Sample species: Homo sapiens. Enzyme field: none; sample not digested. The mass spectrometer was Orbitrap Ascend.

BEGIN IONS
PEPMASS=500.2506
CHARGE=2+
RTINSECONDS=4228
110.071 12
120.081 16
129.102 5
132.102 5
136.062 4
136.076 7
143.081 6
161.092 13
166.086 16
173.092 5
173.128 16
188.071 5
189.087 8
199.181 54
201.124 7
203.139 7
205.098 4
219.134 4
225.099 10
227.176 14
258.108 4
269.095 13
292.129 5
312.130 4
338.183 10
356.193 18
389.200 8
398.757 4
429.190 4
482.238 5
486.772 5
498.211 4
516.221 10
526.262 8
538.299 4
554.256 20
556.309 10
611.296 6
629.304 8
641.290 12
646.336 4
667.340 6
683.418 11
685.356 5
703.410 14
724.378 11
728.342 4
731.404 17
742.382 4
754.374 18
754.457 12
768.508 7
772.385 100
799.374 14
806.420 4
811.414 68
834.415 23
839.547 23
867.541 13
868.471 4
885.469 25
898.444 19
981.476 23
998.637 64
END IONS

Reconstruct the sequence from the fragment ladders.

The precursor ion (m/z 500.2506, charge 2+) has a neutral mass of 998.487 Da.

y ions, from the C-terminus, starting at water plus a proton (19.018):
y1 166.086: +147.068 = F
y2 269.095: +103.009 = C
y 611.296: +342.201 = a gap, left open
y 724.378: +113.082 = L/I
y 811.414: +87.036 = S
y 898.444: +87.030 = S
Beyond the last y ion, up to the whole peptide (MH+): 101.05 = T

The b ladder begins at 1.007 (a proton) and is read from the N-terminus:
b2 189.087: +188.080 = maybe G + M, or S + T; order not shown
b4 389.200: +200.113 = maybe L/I + S, or T + V; order not shown
b 731.404: +342.204 = a gap, left open
b 834.415: +103.011 = C
MH+ - H2O - last b ion: 147.07 = F

Sequence with mass gaps: TSSL<342.204>CF. L is written for L/I.

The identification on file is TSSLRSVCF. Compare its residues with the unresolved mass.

The gap of 342.204 is RSV, calculated 342.202.
Whole peptide: calculated 998.486 Da, measured 998.487.

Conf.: 0.99
Peak assignments:
  166.086 y1
  269.095 y2
  611.296 y5
  724.378 y6
  811.414 y7
  898.444 y8
  189.087 b2
  389.200 b4
  731.404 b7
  834.415 b8
  258.108 b3-H2O
  161.092 a2
  703.410 a7
  806.420 a8
  120.081 immonium F
Probably mixed in: ILSESLHSL, charge 2, m/z 499.78; its peaks: y1 132.102, y2 219.134, b2 227.176, y3 356.193, y5 556.309, y6 685.356, y7 772.385, y8 885.469